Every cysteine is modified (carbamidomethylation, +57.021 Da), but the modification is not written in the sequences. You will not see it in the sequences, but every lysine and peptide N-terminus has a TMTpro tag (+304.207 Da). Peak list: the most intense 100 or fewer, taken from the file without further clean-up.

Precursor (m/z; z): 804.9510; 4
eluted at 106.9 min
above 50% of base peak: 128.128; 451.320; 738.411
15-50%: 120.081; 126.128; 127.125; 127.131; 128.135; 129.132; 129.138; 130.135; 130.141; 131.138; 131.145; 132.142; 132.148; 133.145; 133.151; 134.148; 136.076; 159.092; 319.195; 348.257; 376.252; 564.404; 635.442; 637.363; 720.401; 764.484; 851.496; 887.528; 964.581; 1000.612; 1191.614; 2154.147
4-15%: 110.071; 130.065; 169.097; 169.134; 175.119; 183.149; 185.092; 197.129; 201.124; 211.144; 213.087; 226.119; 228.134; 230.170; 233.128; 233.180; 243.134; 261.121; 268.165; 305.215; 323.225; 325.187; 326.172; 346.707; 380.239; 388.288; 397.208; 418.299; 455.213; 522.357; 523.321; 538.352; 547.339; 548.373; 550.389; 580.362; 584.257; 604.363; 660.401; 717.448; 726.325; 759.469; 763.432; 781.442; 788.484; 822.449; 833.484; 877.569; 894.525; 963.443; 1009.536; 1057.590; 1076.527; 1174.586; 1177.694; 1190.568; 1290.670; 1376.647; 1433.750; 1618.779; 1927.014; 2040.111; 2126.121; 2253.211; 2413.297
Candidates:
#1 AFNTLLPDLEEIEHLNWLEALK (prob. 99%)
Formula: C137[13C]14H236N30[15N]4O42
Protein's organism: Rattus norvegicus
Measured neutral mass: 3215.775 Da
Fragment annotation: y1 (451.320) | b4 (738.411) | tag reporter (128.128) | tag reporter (129.138) | tag reporter (132.148) | imm(F) (120.081) | tag reporter (127.131) | tag reporter (133.145) | tag reporter (130.141) | tag reporter (126.128) | b5 (851.496) | tag reporter (133.151) | tag reporter (127.125) | tag reporter (131.138) | tag reporter (131.145) | tag reporter (129.132) | tag reporter (128.135) | b4-H2O (720.401) | a1 (348.257) | tag reporter (134.148) | b6 (964.581) | tag reporter (130.135) | tag reporter (132.142) | imm(W) (159.092) | y2 (564.404) | b3 (637.363) | y4 (764.484) | y3 (635.442) | b16 (2154.147) | b1 (376.252) | tag ion (305.215) | imm(H) (110.071) | int PD (213.087) | y16 (2253.211) | b2 (523.321) | int LPD (326.172) | y5 (877.569) | int PDLEE (584.257) | b5-H2O (833.484) | b15 (2040.111) | b14 (1927.014) | int LE (243.134) | int LN (228.134) | int PD-CO (185.092) | int LP-CO (183.149) | y7 (1177.694) | int PDLE (455.213) | int LP (211.144)

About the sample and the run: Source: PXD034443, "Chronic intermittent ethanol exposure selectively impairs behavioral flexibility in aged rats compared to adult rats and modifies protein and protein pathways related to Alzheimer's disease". The sample was prepared from Rattus norvegicus. Recorded for this sample: material: hippocampus; time: young adult (8 weeks old at start); tmt mix: ethanol gavage and water gavage rats; fraction: 9. For digestion, trypsin was used. For these measurements the instrument was Q Exactive HF.